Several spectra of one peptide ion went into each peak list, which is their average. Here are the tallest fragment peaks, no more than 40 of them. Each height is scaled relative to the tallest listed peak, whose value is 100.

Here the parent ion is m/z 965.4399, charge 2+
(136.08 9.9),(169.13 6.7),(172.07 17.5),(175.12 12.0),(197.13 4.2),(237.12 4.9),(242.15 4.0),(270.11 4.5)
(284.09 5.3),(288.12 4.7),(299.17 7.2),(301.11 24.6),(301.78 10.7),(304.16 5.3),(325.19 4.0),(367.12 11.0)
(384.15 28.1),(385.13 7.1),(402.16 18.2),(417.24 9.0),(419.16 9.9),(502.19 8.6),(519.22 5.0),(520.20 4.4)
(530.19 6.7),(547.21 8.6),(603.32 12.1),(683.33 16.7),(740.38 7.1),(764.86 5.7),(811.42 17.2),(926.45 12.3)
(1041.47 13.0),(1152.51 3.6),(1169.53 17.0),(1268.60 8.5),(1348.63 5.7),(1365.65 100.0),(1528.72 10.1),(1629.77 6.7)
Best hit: NGETYPVQDDAHWLER
Reliability: 0.99
Modifications: none; Molecular formula: C84H120N24O29; Monoisotopic mass: 1928.8653 Da; Bond coverage: 14 of 15; Source protein: Altronate oxidoreductase (uxaB, P0A6L7)
Marked peaks:
y1 +R 175.12
y2 +E 304.16
y3 +L 417.24
y4 +W 603.32
y5 +H 740.38
y6 +A 811.42
y7 +D 926.45
y8 +D 1041.47
y9 +Q 1169.53
y10 +V 1268.60
y11 +P 1365.65
y11^2 683.33
y12 +Y 1528.72
y12^2 764.86
y13 +T 1629.77
b2 +NG 172.07
b3 +E 301.11
b4 +T 402.16
y9-NH3 1152.51
y11-NH3 1348.63
b3-NH3 284.09
b4-H2O 384.15
b4-NH3 385.13
b5-H2O 547.21
PV-CO internal 169.13
PV internal 197.13
GET-H2O internal 270.11
GET internal 288.12
PVQ internal 325.19
immonium Y 136.08

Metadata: The sample is from Escherichia coli. Fragmentation mode: HCD.